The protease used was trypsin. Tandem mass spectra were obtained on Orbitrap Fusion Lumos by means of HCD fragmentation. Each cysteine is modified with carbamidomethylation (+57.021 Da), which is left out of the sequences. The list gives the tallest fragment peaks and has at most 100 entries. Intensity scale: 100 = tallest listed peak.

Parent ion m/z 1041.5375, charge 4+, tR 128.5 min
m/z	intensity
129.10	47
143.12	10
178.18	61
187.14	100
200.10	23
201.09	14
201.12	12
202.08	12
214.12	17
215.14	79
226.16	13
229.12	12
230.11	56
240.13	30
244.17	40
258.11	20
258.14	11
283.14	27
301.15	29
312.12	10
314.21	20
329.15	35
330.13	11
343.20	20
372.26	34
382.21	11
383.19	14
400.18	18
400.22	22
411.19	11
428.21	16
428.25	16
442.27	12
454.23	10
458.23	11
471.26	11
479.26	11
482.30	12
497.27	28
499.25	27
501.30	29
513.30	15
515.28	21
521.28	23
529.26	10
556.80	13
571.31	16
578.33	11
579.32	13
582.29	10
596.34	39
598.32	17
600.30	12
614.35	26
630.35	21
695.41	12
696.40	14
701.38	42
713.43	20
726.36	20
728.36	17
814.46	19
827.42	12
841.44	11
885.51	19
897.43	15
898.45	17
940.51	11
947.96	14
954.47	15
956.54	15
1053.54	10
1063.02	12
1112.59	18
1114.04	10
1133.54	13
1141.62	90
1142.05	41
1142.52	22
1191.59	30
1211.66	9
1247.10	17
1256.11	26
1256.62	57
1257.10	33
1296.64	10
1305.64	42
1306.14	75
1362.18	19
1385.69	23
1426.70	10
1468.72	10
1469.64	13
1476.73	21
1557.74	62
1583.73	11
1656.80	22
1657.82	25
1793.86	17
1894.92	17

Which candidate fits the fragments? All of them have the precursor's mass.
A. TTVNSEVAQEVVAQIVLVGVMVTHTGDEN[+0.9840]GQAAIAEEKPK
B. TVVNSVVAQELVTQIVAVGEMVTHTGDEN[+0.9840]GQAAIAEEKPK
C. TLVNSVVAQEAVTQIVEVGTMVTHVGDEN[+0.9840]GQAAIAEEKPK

Answer C: TLVNSVVAQEAVTQIVEVGTMVTHVGDEN[+0.9840]GQAAIAEEKPK. Matched fragment ions of the b and y series: 14 for A, 13 for B and 32 for C.

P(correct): 0.98
Peak identities: y1-H2O (129.10), a2 (187.14), int(AQ) (200.10), int(EA) (201.09), int(VT) (201.12), int(NS) (202.08), int(VN) (214.12), b2 (215.14), y2-H2O (226.16), int(VE) (229.12), int(TQ) (230.11), int(EK-H2O) (240.13), y2 (244.17), int(QE) (258.11), int(EK) (258.14), int(VNS-H2O) (283.14), int(VNS) (301.15), int(AEE-H2O) (312.12), b3 (314.21), int(AQE) (329.15), int(AEE) (330.13), int(TQI) (343.20), y3 (372.26), int(AQEA) (400.18), int(VNSV) (400.22), int(VAQE) (428.21), b4 (428.25), int(VTQI) (442.27), int(AEEK) (458.23), b5-H2O (497.27), y4 (501.30), b5 (515.28), y11++ (571.31), b6-H2O (596.34), b6 (614.35), y5 (630.35), b7-H2O (695.41), b7-NH3 (696.40), y6 (701.38), b7 (713.43), y7 (814.46), y8 (885.51), y17++ (897.43), y18++ (947.96), y9 (956.54), y20++ (1063.02), b11 (1112.59), y22-NH3++ (1133.54), y11 (1141.62), y22++ (1142.05), y23++ (1191.59), b12 (1211.66), y24-H2O++ (1247.10), y24++ (1256.11), y25-H2O++ (1296.64), y25++ (1305.64), y25++ iso1 (1306.14), y26++ (1362.18), y13 (1385.69), y28++ (1476.73), y15 (1557.74), y16 (1656.80), y17 (1793.86), y18 (1894.92)